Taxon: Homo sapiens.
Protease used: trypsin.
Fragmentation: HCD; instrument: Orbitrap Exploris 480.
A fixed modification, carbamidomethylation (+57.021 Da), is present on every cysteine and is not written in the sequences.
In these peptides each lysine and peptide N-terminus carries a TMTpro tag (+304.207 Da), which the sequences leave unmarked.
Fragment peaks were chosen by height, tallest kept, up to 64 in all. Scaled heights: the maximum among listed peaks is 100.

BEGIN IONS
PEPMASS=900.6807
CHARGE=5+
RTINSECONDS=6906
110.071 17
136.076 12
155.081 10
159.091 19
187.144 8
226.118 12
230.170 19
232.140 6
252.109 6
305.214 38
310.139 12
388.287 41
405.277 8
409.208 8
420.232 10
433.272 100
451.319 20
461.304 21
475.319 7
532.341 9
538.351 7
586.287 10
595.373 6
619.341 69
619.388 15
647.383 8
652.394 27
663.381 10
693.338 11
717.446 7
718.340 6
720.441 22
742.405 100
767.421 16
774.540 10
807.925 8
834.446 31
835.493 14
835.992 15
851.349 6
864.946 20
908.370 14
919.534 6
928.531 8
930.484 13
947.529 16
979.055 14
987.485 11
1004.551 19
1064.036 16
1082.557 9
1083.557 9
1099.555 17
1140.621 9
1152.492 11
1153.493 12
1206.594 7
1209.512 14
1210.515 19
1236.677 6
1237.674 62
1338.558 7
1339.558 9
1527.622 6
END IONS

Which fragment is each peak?
451.319 = y1 | 538.351 = y2 | 595.373 = y3 | 652.394 = y4 | 767.421 = y5 | 930.484 = y6 | 1140.621 = y8 | 1237.674 = y9 | 619.341 = y9++ | 835.493 = y10++ | 928.531 = y11++ | 979.055 = y12++ | 433.272 = b1 | 742.405 = b4 | 807.925 = b12++ | 864.946 = b13++ | 1064.036 = b17++ | 1099.555 = b18++ | 919.534 = y11-H2O++ | 1206.594 = b20-H2O++ | 405.277 = a1 | 252.109 = internal-HN | 310.139 = internal-PPD | 409.208 = internal-DPPV | 586.287 = internal-PPLYD | 619.388 = internal-WK | 110.071 = immonium H | 136.076 = immonium Y | 159.091 = immonium W | 305.214 = whole tag | 835.992 = y10++ 13C

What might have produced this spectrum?
QPPDPPVDVEVHNPTAEAMTITWKPPLYDGGSK
Certainty: 99%

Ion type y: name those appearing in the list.
y1, y2, y3, y4, y5, y6, y8, y9, y10, y11 and y12.

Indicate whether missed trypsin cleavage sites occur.
It has none.

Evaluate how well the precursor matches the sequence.
A theoretical m/z of 900.6806 puts the error at +0.2 ppm.

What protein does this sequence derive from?
Titin (TTN, Q8WZ42), residues 15505 to 15537.